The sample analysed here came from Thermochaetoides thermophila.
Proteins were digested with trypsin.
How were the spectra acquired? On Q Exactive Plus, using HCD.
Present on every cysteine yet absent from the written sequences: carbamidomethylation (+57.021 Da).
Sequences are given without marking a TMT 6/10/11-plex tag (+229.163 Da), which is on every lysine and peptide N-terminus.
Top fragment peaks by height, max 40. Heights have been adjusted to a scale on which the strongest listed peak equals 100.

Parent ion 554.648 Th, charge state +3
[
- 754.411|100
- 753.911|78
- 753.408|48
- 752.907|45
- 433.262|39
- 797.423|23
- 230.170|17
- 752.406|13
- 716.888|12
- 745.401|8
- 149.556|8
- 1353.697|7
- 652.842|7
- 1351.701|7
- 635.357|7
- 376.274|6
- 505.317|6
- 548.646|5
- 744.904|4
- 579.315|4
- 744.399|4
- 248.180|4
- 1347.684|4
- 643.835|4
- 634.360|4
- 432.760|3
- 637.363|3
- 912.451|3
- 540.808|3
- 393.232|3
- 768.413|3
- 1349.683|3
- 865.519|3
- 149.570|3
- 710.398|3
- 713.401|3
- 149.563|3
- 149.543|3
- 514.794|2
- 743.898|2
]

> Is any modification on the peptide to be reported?
No reportable modification.

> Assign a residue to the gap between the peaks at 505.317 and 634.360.
The match is glutamate (E): gap 129.043, residue mass 129.043.

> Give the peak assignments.
m/z 433.262: b3²⁺
m/z 797.423: y4
m/z 230.170: intact tag
m/z 635.357: y6²⁺
m/z 376.274: y1
m/z 505.317: y2
m/z 548.646: precursor-H2O³⁺
m/z 579.315: b5²⁺
m/z 643.835: b6²⁺
m/z 634.360: y3
m/z 912.451: y5
m/z 393.232: b1
m/z 865.519: b3
m/z 514.794: b4²⁺

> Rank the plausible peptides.
YKDYEEK
ID confidence: 99%

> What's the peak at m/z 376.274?
The signal at m/z 376.274 is annotated y1: the last residue (K), charge 1+.

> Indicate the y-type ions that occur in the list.
y1, y2, y3, y4, y5 and y6.

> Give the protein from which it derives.
Putative farnesyl pyrophosphate protein (CTHT_0028580, G0S7R8, Chaetomium thermophilum), residues 306 to 312.

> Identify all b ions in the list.
b1, b3, b4, b5 and b6.